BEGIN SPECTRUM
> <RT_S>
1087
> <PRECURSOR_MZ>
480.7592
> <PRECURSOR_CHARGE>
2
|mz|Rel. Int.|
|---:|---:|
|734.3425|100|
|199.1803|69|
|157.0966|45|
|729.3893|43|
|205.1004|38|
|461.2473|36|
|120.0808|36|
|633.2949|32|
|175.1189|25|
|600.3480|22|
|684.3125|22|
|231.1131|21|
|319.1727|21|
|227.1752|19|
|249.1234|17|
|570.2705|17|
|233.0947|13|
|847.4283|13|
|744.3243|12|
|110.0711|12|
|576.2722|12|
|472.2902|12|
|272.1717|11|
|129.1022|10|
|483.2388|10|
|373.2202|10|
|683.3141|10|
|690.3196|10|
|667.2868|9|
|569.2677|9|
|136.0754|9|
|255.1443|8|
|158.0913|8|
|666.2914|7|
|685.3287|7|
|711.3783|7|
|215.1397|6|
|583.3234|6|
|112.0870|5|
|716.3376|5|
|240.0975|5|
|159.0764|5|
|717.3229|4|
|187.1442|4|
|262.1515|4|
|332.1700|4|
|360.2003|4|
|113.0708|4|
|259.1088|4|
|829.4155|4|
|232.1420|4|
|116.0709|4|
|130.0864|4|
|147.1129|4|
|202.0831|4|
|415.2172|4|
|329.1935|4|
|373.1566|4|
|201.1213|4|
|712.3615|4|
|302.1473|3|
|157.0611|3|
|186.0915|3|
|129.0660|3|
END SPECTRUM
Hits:
1. LLTGDTQGR: almost certain
Modifications: none; Chemical formula: C39H69N13O15; Calculated monoisotopic mass: 959.5036 Da; Error: +0.2 ppm; Protein: Alpha-1B-glycoprotein (A1BG, P04217); Taxon: Homo sapiens
Fragment matches: y1 +R 175.1189, y2 +G 232.1420, y3 +Q 360.2003, y4 +T 461.2473, y5 +D 576.2722, y6 +G 633.2949, y7 +T 734.3425, y8 +L 847.4283, b2 +LL 227.1752, y1-NH3 158.0913, y7-H2O 716.3376, y7-NH3 717.3229, y8-H2O 829.4155, a2 199.1803, internal-TG 159.0764, internal-LT-CO 187.1442, internal-LT 215.1397, R-NH3 immonium 112.0870

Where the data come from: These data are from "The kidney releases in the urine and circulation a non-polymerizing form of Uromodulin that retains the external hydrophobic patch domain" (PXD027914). Sampled organism(s): Homo sapiens. Immunoprecipitation with anti-THP+EHP antibody; urea denaturation, TCEP reduction, chloroacetamide alkylation, PNGase F deglycosylation, trypsin/LysC or chymotrypsin digestion, C18 cleanup; Orbitrap Fusion Lumos (CID or EThcD) or Exploris 480 with FAIMS. Sample conditions: material: urine; method: Orbitrap Exploris 480, FAIMS 3 compensation voltages, 180 min gradient. Protein digestion was performed with trypsin. Acquired with HCD fragmentation.